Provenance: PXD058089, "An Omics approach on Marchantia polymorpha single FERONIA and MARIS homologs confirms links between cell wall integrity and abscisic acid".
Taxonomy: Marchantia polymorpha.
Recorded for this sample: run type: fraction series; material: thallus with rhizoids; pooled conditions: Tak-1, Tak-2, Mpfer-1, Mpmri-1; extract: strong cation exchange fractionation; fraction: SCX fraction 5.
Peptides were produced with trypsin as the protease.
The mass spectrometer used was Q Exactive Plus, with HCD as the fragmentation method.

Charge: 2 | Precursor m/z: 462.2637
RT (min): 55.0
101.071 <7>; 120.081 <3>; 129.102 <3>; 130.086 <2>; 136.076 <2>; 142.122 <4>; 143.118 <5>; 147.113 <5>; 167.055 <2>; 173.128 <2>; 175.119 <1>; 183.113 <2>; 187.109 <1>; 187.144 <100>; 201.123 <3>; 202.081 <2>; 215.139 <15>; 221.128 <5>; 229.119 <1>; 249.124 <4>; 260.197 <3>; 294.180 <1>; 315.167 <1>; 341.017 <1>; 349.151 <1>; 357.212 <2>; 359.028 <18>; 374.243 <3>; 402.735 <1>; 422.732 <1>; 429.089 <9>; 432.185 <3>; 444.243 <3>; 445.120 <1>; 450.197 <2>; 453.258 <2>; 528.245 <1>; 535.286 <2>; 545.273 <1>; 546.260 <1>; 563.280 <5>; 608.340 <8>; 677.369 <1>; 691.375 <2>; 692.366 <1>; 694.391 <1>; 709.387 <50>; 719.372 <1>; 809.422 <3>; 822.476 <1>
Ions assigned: y(1) +K 147.113 | y(2) +L 260.197 | y(3) +N 374.243 | y(5) +FS 608.340 | y(6) +T 709.387 | y(7) +I 822.476 | b(2) +TI 215.139 | y(1)-H2O 129.102 | y(1)-NH3 130.086 | y(3)-NH3 357.212 | y(4)-NH3 444.243 | y(6)-H2O 691.375 | y(6)-NH3 692.366 | y(7)-H2O++ 402.735 | a(2) 187.144 | parent-H2O++ 453.258 | int(SN) 202.081 | int(TF-CO) 221.128 | int(TF) 249.124 | int(SNL) 315.167 | int(FSN) 349.151 | int(TFSN) 450.197 | immonium F 120.081
Call: TITFSNLK
Probability: 99%
Competing matches: none in contention
PTMs: none
Chemical formula: C42H70N10O13
Calculated mass: 922.5124 Da
Explained intensity: 73%
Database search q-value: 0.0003
Precursor neutral mass: 922.513 Da
Stretches of unproven order: F4-S5